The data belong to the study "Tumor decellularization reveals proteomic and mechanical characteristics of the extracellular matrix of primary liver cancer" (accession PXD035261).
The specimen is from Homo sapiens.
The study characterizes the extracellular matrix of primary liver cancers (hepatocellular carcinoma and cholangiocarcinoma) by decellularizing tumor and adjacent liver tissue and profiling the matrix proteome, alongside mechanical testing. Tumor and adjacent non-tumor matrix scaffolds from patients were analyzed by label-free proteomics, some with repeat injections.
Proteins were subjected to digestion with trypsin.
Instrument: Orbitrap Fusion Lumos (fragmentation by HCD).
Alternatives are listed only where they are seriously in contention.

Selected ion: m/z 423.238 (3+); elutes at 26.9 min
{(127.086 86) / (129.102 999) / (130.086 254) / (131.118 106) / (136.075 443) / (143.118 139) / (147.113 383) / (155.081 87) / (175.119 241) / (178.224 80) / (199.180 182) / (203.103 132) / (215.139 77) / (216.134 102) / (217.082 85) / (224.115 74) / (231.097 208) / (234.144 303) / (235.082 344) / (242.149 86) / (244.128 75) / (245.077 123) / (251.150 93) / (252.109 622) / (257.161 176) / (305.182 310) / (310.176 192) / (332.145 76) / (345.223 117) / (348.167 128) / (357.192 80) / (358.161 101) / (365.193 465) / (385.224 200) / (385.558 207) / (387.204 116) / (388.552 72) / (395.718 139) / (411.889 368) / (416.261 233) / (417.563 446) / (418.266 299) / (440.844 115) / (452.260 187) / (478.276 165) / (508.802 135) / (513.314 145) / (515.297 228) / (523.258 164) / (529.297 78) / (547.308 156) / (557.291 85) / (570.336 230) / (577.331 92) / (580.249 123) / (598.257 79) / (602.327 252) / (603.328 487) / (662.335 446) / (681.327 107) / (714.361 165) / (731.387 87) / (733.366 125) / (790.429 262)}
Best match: NHIIKDQ[Deamidated]LASK (confidence 0.99)
Chemical formula: C55H94N16O18
Bonds covered: 10 of 10
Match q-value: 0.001
Source protein: Transforming growth factor-beta-induced protein ig-h3 (TGFBI, Q15582)
Explained peaks: 129.102 y1-H2O | 130.086 y1-NH3 | 147.113 y1 | 216.134 y2-H2O | 217.082 int. DQ[Deamidated]-CO | 224.115 a2 | 234.144 y2 | 235.082 b2-NH3 | 244.128 int. KD | 245.077 int. DQ[Deamidated] | 251.150 int. HI | 252.109 b2 | 305.182 y3 | 348.167 b3-NH3 | 358.161 int. DQ[Deamidated]L | 365.193 b3 | 385.224 y10 3+ | 385.558 y10 3+ iso1 | 387.204 y7-NH3 2+ | 395.718 y7 2+ | 417.563 parent-NH3 3+ | 418.266 y4 | 452.260 y8 2+ | 478.276 b4 | 508.802 y9 2+ | 529.297 y5-H2O | 547.308 y5 | 577.331 y10 2+ | 662.335 y6 | 790.429 y7